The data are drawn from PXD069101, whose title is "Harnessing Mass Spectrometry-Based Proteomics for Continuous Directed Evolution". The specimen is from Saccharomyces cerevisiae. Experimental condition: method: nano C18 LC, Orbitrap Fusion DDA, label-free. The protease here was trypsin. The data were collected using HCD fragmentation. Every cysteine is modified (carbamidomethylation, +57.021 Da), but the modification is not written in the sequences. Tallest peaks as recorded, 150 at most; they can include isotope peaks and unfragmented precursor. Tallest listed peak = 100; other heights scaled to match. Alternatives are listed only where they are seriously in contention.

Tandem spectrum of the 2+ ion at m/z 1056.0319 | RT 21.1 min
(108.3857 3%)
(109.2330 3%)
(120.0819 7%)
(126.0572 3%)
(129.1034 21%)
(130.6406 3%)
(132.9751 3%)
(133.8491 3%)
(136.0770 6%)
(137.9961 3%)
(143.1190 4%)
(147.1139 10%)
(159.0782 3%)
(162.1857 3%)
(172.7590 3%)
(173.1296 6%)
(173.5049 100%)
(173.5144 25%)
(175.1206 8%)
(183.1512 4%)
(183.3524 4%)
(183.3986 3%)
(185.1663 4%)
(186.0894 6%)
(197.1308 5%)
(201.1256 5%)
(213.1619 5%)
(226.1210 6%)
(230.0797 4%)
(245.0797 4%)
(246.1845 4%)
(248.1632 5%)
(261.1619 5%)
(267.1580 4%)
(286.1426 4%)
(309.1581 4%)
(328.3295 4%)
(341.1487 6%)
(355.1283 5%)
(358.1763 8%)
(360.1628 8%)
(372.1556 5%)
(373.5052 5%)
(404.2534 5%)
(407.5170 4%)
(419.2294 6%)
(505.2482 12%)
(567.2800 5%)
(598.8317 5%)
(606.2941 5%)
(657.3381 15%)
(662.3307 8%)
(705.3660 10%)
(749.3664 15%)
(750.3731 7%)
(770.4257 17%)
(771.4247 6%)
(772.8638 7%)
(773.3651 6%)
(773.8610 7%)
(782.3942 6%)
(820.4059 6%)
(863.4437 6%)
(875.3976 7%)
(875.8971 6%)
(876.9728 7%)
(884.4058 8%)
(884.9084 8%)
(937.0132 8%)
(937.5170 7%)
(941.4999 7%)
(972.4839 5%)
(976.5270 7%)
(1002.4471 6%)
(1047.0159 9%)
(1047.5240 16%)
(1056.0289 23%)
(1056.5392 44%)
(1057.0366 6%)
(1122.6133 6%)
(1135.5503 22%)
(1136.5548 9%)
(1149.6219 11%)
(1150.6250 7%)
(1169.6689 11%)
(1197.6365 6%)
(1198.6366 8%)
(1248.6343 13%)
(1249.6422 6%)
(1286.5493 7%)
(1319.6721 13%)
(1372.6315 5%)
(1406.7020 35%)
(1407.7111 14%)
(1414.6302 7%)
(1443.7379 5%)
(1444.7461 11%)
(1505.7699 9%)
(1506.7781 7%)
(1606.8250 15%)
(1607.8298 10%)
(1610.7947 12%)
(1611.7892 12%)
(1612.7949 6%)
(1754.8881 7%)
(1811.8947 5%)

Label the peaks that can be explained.
imm F (120.0819), imm Y (136.0770), y1 (175.1206), b2 (230.0797), b3-NH3 (341.1487), b3 (358.1763), b4 (505.2482), b5 (606.2941), y5 (657.3381), b6 (705.3660), y6 (770.4257), y6 isotope (771.4247), y16++ (941.4999), y8 (972.4839), b9 (976.5270), prec-NH3++ (1047.5240), prec++ (1056.0289), prec++ isotope (1056.5392), prec++ 2nd isotope (1057.0366), y9 (1135.5503), y9 isotope (1136.5548), y10 (1248.6343), y10 isotope (1249.6422), y11 (1319.6721), y12 (1406.7020), y12 isotope (1407.7111), y13 (1505.7699), y13 isotope (1506.7781), y14 (1606.8250), y14 isotope (1607.8298)

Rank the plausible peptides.
1) NDKFTVSAIYSDLPQQER [99%]

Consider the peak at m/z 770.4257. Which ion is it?
The signal at m/z 770.4257 is annotated y6: the last 6 residues (LPQQER), charge 1+.

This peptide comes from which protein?
ATP-dependent RNA helicase eIF4A (TIF1, P10081), residues 282 to 299.